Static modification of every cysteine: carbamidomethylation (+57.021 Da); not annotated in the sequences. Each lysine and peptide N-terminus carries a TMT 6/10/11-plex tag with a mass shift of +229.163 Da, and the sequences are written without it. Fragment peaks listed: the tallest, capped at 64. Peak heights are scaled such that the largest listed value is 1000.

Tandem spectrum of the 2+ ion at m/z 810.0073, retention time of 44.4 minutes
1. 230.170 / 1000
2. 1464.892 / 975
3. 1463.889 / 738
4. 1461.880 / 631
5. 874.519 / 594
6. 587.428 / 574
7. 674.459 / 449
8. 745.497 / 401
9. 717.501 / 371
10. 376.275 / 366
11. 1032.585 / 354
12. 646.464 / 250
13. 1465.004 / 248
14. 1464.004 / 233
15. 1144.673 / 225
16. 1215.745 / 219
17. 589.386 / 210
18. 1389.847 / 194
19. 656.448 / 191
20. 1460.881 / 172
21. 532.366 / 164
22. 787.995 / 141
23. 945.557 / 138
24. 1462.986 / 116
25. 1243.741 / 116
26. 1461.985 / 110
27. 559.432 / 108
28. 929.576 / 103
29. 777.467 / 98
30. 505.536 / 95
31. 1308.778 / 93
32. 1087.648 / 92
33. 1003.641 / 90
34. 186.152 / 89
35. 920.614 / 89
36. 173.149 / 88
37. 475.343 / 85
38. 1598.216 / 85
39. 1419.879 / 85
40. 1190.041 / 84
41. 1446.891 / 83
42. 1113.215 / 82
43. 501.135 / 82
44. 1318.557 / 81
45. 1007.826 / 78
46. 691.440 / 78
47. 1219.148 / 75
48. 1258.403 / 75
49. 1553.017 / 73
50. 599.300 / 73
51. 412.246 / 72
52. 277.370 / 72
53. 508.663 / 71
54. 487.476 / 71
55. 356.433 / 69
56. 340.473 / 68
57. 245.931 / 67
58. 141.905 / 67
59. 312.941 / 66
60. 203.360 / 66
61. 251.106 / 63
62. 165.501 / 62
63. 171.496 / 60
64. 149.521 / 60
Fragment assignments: 230.170 is tag ion; 376.275 is y1; 475.343 is y2; 532.366 is y3; 559.432 is a1; 587.428 is b1; 589.386 is y4; 646.464 is a2; 656.448 is b2-H2O; 674.459 is b2; 717.501 is a3; 745.497 is b3; 777.467 is y6; 874.519 is y7; 929.576 is b5; 945.557 is y8; 1032.585 is y9; 1087.648 is b7; 1144.673 is b8; 1215.745 is a9; 1243.741 is b9
ID: KSAPSTGGVK [99%]
Mods: only the fixed ones
Calculated monoisotopic mass: 1618.0022 Da
Intensity explained: 50%
Cleavages seen: 9 of 9

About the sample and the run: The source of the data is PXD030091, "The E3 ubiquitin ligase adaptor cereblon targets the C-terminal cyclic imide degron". Organisms in this study: Homo sapiens and Bos taurus. Sample details: strain: MM.1S; material: cells. Proteolysis: trypsin. The peptide ions were fragmented by HCD; the mass spectrometer was Orbitrap Fusion Lumos.